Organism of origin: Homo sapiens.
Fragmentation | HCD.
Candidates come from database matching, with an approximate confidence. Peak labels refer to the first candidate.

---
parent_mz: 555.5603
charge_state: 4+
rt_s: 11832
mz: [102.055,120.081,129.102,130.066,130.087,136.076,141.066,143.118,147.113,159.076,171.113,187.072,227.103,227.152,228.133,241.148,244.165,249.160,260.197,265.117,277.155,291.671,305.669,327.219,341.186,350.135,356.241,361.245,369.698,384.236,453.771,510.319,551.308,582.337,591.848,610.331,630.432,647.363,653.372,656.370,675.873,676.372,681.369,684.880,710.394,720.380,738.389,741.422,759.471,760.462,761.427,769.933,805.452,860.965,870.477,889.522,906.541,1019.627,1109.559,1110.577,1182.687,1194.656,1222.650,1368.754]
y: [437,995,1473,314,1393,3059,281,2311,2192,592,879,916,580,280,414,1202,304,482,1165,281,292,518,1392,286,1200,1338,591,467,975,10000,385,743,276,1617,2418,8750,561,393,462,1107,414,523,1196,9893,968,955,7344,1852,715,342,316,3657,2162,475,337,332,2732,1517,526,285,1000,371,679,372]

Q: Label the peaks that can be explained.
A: 147.11 y1 +K, 260.20 y2 +L, 361.25 y3 +T, 630.43 y5 +RL, 759.47 y6 +E, 906.54 y7 +F, 453.77 y7(2+), 1019.63 y8 +L, 510.32 y8(2+), 1182.69 y9 +Y, 591.85 y9(2+), 656.37 y10(2+) +E, 1368.75 y11 +G, 684.88 y11(2+), 741.42 y12(2+) +L, 769.93 y13(2+) +G, 805.45 y14(2+) +A, 384.24 b4, 241.15 b5(2+) +P, 610.33 b6 +E, 305.67 b6(2+), 681.37 b7 +A, 341.19 b7(2+), 738.39 b8 +G, 369.70 b8(2+), 129.10 y1-18, 130.09 y1-17, 889.52 y7-17, 647.36 y10-18(2+), 675.87 y11-18(2+), 676.37 y11-17(2+), 761.43 y13-17(2+), 860.97 y15-18(2+), 720.38 b8-18, 356.24 a4, 582.34 a6, 653.37 a7, 710.39 a8, 551.31 precursor-17(4+), 143.12 internal LG-28, 159.08 internal GE-28, 171.11 internal LG, 187.07 internal GE, 227.10 internal PE, 228.13 internal LGG, 249.16 internal YL-28, 277.16 internal YL, 350.14 internal GEY, 102.06 Imm-E, 120.08 Imm-F, 136.08 Imm-Y

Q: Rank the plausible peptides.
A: RLGGPEAGLGEYLFERLTLK
Chance of being right: 99%

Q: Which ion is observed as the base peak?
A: The identity of the m/z 384.236 peak is b4: the first 4 residues (RLGG), charge 1+.

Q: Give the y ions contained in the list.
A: y1, y2, y3, y5, y6, y7, y8, y9, y10, y11, y12, y13 and y14.

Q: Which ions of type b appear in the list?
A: b4, b5, b6, b7 and b8.